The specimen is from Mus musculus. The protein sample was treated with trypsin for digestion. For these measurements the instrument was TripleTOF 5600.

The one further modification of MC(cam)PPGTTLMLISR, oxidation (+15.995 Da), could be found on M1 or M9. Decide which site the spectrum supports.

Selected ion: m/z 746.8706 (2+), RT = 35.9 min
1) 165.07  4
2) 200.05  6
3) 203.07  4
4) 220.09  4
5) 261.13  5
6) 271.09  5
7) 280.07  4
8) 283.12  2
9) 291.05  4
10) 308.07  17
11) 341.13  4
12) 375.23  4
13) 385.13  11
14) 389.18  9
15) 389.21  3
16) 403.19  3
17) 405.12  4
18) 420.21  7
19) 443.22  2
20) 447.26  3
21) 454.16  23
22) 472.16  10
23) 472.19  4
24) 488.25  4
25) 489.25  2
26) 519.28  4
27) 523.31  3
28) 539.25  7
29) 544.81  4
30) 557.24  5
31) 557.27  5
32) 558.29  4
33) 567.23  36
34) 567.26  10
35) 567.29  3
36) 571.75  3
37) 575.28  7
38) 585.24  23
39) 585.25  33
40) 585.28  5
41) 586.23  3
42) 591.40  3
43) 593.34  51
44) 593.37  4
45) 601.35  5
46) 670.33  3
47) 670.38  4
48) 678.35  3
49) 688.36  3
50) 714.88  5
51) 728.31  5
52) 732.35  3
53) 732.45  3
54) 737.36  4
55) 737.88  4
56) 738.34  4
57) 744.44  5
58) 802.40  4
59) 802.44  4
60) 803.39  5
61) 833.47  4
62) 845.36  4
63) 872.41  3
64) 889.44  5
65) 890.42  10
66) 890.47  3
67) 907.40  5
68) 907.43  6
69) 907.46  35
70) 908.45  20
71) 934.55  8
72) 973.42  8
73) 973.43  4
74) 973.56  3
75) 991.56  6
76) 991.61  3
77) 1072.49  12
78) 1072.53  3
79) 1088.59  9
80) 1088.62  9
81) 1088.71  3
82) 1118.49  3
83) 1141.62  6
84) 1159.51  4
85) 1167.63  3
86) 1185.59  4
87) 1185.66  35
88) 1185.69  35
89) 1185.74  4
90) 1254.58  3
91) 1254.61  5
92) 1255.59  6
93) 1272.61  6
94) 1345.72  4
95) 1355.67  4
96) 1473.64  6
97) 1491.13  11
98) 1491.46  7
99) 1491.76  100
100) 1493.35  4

The site of modification is M1; the peptide is M(ox)C(cam)PPGTTLMLISR. It is M1, and not M9, that fits b2 at 308.07, y11^2 at 593.34 and y11 at 1185.66.

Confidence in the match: 98%
Peak identities:
m/z 593.34: y11^2
m/z 1185.66: y11
m/z 308.07: b2
m/z 1088.62: y10
m/z 934.55: y8
m/z 991.56: y9
m/z 601.35: y5-H2O
m/z 544.81: y10^2
m/z 1345.72: y12
m/z 405.12: b3
m/z 375.23: y3
m/z 973.56: y9-H2O
m/z 732.45: y6
m/z 1118.49: b10